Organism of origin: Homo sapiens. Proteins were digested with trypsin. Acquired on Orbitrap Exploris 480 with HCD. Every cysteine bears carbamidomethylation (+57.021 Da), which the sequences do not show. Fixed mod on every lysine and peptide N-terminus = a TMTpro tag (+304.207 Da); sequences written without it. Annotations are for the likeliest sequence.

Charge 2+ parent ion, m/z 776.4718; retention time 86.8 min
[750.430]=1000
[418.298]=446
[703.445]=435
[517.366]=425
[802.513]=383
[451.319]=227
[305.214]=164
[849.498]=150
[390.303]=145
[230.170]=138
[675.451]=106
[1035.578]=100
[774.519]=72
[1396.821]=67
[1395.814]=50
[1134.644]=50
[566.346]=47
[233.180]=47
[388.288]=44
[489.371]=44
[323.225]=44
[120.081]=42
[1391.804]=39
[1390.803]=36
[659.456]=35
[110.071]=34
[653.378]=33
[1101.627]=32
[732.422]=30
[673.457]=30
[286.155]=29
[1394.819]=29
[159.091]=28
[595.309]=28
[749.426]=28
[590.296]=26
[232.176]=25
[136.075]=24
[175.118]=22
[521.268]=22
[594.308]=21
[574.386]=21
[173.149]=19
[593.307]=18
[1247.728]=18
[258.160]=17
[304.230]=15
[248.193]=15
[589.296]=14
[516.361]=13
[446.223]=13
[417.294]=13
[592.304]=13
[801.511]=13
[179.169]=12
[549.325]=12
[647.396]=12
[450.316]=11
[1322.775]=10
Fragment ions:
y1 +K 451.32
y2 +D 566.35
y3 +S 653.38
y4 +P 750.43
y5 +V 849.50
y6 +W 1035.58
y7 +V 1134.64
b1 +L 418.30
b2 +V 517.37
b3 +W 703.45
b4 +V 802.51
b7 +PSD 1101.63
y2-17 549.33
y4-18 732.42
a1 390.30
a2 489.37
a3 675.45
a4 774.52
int(VW-28) 258.16
int(VW) 286.16
Imm-W 159.09
intact tag 305.21
Proposed peptide: LVWVPSDK (confidence 0.99)
Calculated monoisotopic mass: 1550.9318 Da | Matched intensity: 79% | Bond coverage: 7 of 7 | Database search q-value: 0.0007 | Source protein: Myosin-9 (MYH9, P35579) | Taxon: Homo sapiens | Measured neutral mass: 1550.929 Da